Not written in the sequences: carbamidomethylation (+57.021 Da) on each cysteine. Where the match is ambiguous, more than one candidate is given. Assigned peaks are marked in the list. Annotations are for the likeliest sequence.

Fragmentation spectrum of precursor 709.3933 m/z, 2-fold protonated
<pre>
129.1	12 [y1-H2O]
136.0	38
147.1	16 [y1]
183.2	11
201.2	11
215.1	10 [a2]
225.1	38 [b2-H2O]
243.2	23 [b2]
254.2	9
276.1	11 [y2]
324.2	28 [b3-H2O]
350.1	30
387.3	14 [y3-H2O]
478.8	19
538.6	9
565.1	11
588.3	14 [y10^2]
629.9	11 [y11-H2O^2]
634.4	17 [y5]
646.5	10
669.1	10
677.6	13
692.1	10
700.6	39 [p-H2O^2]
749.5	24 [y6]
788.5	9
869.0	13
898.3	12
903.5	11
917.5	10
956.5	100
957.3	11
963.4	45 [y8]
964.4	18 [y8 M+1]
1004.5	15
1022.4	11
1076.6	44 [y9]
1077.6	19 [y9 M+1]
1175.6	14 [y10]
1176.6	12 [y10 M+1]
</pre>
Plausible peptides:
1. [+42.0106]-VTVITLDTKEEK, probability 0.70
Measured neutral mass: 1416.772 Da

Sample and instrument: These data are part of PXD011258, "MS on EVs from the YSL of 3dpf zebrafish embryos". The biological source of the sample is Danio rerio. Experimental condition: material: extracellular vesicles. Cleavage enzyme: trypsin. Run on LTQ Orbitrap, fragmented with HCD. Expect fragment mass errors of up to 0.5 m/z.